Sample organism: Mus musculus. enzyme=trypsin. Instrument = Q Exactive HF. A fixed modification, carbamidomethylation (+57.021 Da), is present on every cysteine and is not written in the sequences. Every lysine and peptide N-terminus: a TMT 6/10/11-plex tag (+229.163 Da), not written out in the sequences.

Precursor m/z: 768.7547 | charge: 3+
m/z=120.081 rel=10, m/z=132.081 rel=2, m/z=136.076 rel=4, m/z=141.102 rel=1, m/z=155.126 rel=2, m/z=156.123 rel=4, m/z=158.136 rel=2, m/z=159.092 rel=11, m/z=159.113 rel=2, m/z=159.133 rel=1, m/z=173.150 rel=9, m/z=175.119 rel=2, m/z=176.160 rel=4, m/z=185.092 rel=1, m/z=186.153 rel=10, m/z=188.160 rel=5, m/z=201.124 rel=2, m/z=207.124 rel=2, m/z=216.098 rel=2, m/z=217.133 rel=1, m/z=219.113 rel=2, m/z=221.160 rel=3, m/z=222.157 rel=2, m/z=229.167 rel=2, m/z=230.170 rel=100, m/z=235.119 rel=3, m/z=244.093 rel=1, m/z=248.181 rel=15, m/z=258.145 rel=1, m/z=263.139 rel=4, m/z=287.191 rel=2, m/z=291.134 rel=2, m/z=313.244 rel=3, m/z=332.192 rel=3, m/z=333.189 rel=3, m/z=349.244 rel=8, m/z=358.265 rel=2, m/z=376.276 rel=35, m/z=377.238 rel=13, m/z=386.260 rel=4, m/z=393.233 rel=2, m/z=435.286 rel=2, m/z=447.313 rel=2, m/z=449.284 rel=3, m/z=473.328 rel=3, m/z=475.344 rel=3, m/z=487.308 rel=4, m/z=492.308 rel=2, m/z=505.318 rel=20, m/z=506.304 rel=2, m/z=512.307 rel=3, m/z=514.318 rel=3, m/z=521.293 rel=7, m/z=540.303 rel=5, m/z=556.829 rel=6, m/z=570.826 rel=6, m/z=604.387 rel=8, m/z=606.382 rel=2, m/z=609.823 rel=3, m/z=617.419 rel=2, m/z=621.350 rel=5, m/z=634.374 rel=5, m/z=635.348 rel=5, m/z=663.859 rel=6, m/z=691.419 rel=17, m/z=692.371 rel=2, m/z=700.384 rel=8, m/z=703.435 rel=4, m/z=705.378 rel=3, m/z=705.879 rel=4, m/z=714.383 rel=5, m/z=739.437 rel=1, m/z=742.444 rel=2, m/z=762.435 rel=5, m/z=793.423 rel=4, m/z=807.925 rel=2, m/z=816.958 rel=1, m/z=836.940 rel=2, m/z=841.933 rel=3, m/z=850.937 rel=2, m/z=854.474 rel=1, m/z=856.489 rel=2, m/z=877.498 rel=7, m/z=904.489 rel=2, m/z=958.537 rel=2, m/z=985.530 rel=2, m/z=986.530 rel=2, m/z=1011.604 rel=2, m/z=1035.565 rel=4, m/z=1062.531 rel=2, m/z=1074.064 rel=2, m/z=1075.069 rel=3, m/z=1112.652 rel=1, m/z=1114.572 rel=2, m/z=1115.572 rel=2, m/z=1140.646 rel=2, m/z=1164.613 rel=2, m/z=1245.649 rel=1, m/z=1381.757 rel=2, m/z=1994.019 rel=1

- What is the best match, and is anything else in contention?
  FYKNEEGTWSVEK [0.99]

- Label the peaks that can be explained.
  376.276  y1
505.318  y2
604.387  y3
691.419  y4
877.498  y5
1035.565  y7
1164.613  y8
377.238  b1
540.303  b2
449.284  b3++
1011.604  b4
506.304  b4++
1140.646  b5
570.826  b5++
635.348  b6++
663.859  b7++
714.383  b8++
850.937  b10++
358.265  y1-H2O
487.308  y2-H2O
705.378  b8-H2O++
841.933  b10-H2O++
349.244  a1
512.307  a2
1112.652  a5
120.081  imm. F
136.076  imm. Y
159.092  imm. W
230.170  tag ion
705.879  b8-H2O++ iso1

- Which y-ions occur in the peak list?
  y1, y2, y3, y4, y5, y7 and y8.